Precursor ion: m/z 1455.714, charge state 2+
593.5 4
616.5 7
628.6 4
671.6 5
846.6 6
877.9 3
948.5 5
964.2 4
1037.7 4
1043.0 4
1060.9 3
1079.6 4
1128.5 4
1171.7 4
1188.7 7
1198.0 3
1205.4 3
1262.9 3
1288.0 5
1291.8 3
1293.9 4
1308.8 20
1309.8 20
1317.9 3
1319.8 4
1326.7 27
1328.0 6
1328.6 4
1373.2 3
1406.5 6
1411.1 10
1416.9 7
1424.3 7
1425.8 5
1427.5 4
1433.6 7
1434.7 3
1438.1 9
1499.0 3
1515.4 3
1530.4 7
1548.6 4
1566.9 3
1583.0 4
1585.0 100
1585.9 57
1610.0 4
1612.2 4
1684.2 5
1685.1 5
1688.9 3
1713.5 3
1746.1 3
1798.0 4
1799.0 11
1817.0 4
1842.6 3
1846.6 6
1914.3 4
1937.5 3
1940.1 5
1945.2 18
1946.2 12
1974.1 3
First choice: ELNDALFYFNVPAEVQDVTEGPSVTR, high, 90%
PTMs: none
Explained intensity: 54%
From protein: FtsK/SpoIIIE (DNA translocase stage III) family protein (NWMN_1634, A0A0H3K908)
Fragment annotation: y6 = 616.5 | a6 = 628.6 | y8 = 846.6 | b8-H2O = 948.5 | y11-NH3 = 1171.7 | y11 = 1188.7 | b11-H2O = 1308.8 | b11 = 1326.7 | y13 = 1416.9 | y15-H2O = 1566.9 | y15 = 1585.0 | y15 isotope = 1585.9 | y17 = 1798.0 | y18 = 1945.2 | y18 isotope = 1946.2

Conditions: Species of origin: Staphylococcus aureus subsp. aureus str. Newman. Experimental condition: strain: Newman; material: cells; medium: chemically defined medium without methionine; treatment: methionine addition after methionine deprivation; dose: 10 mM methionine; time: 60 min after methionine addition; method: Orbitrap Elite, label-free. Proteins were digested with trypsin. Precursors were fragmented using CID. Fragment tolerance: 0.5 m/z.